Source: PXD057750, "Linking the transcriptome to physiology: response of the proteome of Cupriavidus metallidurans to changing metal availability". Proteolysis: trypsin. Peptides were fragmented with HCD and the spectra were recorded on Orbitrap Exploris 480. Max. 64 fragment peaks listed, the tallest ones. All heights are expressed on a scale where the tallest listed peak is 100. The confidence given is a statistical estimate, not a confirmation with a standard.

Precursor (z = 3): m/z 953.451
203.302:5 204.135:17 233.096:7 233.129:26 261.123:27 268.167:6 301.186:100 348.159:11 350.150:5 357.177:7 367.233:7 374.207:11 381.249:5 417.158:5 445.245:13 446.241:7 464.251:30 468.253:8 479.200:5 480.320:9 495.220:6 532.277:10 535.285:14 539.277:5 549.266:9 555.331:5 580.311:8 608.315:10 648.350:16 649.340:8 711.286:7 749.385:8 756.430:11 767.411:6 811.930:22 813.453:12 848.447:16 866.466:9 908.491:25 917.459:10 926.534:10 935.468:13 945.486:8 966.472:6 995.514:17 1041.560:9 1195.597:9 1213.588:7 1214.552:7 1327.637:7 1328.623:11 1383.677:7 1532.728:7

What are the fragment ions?
204.135 (y2) | 301.186 (y3) | 464.251 (y4) | 535.285 (y5) | 908.491 (y8) | 995.514 (y9) | 1213.588 (y11) | 1328.623 (y12) | 1532.728 (y14) | 549.266 (b5) | 749.385 (b7) | 848.447 (b8) | 935.468 (b9) | 468.253 (b9^2+) | 1195.597 (b11) | 1383.677 (b13) | 446.241 (y8-NH3^2+) | 917.459 (b9-H2O) | 233.129 (int PY-CO) | 261.123 (int PY) | 357.177 (int ADAV) | 374.207 (int PYL) | 445.245 (int PYLA)

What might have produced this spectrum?
YKADAVTVSPYMGFDSMSPYLAYPGK - 99%